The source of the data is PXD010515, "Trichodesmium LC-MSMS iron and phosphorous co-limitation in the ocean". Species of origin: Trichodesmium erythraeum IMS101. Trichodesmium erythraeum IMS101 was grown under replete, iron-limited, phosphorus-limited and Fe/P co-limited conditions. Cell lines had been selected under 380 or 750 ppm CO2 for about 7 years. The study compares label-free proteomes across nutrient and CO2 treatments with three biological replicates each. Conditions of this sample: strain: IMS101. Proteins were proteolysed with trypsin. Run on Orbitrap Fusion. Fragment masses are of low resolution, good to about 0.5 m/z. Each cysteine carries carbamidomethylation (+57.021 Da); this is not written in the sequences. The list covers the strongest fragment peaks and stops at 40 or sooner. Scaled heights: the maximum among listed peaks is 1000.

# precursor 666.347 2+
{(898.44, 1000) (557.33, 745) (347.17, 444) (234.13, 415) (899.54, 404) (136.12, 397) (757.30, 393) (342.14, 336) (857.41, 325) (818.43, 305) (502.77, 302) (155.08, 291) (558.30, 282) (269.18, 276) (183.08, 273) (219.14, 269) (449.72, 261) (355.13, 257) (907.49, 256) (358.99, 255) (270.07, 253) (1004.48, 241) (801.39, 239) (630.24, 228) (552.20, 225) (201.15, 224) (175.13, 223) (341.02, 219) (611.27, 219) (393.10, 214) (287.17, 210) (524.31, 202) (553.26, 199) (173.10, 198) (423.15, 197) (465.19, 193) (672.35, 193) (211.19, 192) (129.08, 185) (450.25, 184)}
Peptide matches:
- QGTFPEDPILSK, 0.99
Modifications: none | Formula: C60H94N14O20 | Theoretical neutral mass: 1330.6769 Da | Share of listed intensity explained: 43% | Backbone bonds with an ion: 7 of 11 | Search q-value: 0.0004 | Protein: Methyltransferase type 11 (Tery_1479, Q115Q6) | Protein positions: 876-887 | Organism: Trichodesmium erythraeum | Precursor neutral mass: 1330.679 Da | Order taken from the database: Q1-T3, P8-I9, S11-K12
Interpreted peaks:
129.08 → y1-H2O
234.13 → y2
269.18 → b3-H2O
287.17 → b3
347.17 → y3
449.72 → y8^2
557.33 → y5
558.30 → y5 isotope
672.35 → y6
757.30 → b7-H2O
801.39 → y7
898.44 → y8
899.54 → y8 isotope